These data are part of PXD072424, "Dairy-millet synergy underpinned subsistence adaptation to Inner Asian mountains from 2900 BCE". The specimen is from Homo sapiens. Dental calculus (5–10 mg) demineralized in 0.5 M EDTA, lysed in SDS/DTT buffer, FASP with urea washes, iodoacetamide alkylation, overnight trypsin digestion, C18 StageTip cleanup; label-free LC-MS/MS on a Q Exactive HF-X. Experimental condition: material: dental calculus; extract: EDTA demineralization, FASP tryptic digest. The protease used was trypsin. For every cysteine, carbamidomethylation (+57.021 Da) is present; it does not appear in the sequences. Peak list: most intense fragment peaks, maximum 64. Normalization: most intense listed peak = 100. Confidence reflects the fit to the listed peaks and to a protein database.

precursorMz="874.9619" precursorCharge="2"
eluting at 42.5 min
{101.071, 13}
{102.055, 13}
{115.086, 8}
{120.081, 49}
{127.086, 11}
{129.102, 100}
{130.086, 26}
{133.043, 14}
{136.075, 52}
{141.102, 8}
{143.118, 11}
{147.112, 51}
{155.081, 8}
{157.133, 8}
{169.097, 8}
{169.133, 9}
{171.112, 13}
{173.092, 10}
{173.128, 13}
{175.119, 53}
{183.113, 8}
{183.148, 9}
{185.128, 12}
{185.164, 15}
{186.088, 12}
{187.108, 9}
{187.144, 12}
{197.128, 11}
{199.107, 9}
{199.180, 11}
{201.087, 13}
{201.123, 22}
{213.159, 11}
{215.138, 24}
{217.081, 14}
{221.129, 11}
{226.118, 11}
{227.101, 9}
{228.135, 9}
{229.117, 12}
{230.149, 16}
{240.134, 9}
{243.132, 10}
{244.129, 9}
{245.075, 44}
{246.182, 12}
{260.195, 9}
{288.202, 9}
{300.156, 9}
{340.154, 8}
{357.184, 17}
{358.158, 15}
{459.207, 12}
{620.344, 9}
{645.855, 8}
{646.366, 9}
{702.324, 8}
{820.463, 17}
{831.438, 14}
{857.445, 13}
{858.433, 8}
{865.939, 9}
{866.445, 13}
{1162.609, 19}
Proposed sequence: DELTKN(+0.98)QVSLTCLVK - 95%
Bond coverage: 9 of 14 | Order taken from the database: D1-E2, Q7-V8, S9-L10, T11-L13
Marked peaks:
| m/z | ion |
|---|---|
| 129.102 | y1-18 |
| 147.112 | y1 |
| 245.075 | b2 |
| 130.086 | y1-17 |
| 1162.609 | y10 |
| 820.463 | y7 |
| 358.158 | b3 |
| 217.081 | a2 |
| 133.043 | imm C(cam) |
| 101.071 | imm Q |
| 866.445 | precursor-17(2+) |
| 102.055 | imm E |
| 246.182 | y2 |
| 459.207 | b4 |
| 865.939 | precursor-18(2+) |
| 620.344 | y5 |
| 645.855 | y11(2+) |
| 702.324 | b6 |
| 340.154 | b3-18 |